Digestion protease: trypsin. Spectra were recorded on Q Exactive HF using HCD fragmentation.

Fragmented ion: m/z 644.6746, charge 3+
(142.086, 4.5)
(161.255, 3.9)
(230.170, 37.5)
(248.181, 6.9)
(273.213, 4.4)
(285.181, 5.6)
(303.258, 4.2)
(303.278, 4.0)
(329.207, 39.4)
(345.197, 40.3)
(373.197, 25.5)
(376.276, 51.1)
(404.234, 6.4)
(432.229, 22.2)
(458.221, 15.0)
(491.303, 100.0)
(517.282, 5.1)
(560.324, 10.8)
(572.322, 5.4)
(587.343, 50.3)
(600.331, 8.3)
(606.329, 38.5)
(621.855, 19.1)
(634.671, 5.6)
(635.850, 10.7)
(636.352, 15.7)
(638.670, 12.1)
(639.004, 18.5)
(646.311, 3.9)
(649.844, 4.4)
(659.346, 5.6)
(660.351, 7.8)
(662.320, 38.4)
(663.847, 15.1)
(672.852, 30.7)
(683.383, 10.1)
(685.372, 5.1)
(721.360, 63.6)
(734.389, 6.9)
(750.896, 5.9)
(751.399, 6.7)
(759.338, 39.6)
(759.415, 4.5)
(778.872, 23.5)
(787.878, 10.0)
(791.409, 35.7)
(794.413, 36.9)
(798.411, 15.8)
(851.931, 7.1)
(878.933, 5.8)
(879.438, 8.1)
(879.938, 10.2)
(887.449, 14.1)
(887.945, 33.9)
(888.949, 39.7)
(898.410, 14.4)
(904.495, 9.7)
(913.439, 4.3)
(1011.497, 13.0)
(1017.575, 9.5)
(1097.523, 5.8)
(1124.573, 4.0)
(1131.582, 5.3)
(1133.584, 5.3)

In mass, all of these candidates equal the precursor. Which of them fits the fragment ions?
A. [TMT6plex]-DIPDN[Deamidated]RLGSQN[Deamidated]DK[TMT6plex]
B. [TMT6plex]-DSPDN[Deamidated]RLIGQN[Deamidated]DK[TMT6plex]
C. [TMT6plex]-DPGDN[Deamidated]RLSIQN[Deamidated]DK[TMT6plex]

Answer: B ([TMT6plex]-DSPDN[Deamidated]RLIGQN[Deamidated]DK[TMT6plex]). Count of matched b and y ions: 9 for A, 17 for B and 9 for C.

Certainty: secure
Identified fragments: intact tag at 230.17; b1 at 345.20; y1 at 376.28; a2 at 404.23; b2 at 432.23; b6++ at 458.22; y2 at 491.30; y8++ at 587.34; y3 at 606.33; y9-H2O++ at 635.85; y9-H2O++ M+1 at 636.35; p-H2O+++ at 638.67; p-NH3+++ at 639.00; b10++ at 663.85; b11++ at 721.36; y4 at 734.39; y11++ at 750.90; y11++ M+1 at 751.40; b5 at 759.34; b12++ at 778.87; y5 at 791.41; y12++ at 794.41; b6-NH3 at 898.41; y6 at 904.50; b7-NH3 at 1011.50; y7 at 1017.58; b8-NH3 at 1124.57